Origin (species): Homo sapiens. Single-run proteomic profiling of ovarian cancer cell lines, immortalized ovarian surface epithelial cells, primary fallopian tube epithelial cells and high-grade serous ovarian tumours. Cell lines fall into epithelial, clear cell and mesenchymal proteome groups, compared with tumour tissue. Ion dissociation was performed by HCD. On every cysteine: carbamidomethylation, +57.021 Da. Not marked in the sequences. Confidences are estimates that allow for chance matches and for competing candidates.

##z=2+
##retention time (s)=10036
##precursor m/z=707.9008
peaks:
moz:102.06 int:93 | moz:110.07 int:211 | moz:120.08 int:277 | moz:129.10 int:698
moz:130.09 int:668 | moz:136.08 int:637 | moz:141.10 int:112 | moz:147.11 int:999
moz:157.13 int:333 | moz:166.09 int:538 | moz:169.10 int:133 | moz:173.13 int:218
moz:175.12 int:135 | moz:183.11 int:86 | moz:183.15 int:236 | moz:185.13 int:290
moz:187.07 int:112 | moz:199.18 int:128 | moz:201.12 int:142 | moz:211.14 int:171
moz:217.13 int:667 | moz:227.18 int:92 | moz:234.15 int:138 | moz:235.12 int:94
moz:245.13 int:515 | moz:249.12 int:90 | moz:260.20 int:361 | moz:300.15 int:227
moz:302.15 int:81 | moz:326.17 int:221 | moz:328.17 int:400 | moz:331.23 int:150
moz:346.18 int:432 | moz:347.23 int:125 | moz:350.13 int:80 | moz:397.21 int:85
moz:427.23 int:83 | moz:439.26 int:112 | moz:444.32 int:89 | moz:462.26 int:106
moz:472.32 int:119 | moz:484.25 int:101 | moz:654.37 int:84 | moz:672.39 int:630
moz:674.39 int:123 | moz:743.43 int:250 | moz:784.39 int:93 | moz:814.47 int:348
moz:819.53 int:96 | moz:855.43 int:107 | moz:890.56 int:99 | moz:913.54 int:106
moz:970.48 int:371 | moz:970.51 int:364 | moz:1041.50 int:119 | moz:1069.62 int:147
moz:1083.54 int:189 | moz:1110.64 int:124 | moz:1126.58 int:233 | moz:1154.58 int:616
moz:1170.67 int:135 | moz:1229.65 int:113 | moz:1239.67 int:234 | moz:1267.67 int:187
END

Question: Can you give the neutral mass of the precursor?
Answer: With 1.00728 as the proton mass, (m/z − 1.00728) × 2 = 1413.787 Da.

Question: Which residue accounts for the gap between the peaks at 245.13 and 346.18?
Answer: Gap: 101.05 | Match: threonine (T) | Residue mass: 101.05

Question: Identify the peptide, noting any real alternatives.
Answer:
  PFTVGVAAPLDLSK 99%

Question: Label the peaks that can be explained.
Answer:
120.08	immonium F
129.10	y1-H2O
130.09	y1-NH3
141.10	int. AP-CO
147.11	y1
169.10	int. AP
173.13	int. TV-CO
183.11	int. TV-H2O
183.15	int. PL-CO
201.12	int. TV
211.14	int. PL
217.13	a2
234.15	y2
245.13	b2
249.12	int. FT
326.17	int. PLD
328.17	b3-H2O
346.18	b3
347.23	y3
397.21	int. APLD
427.23	b4-H2O
439.26	int. PLDL
462.26	y4
484.25	b5-H2O
672.39	y6
743.43	y7
814.47	y8
913.54	y9
1069.62	y11
1170.67	y12

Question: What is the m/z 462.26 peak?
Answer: Ion: y4. m/z: 462.26. Corresponds to the last 4 residues (DLSK), charge 1+.

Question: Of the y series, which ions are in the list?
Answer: y1, y2, y3, y4, y6, y7, y8, y9, y11 and y12.

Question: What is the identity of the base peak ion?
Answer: At m/z 147.11: y1, corresponding to the last residue (K), charge 1+.

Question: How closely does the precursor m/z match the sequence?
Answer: Compared with the calculated m/z (707.9007), the error amounts to +0.2 ppm.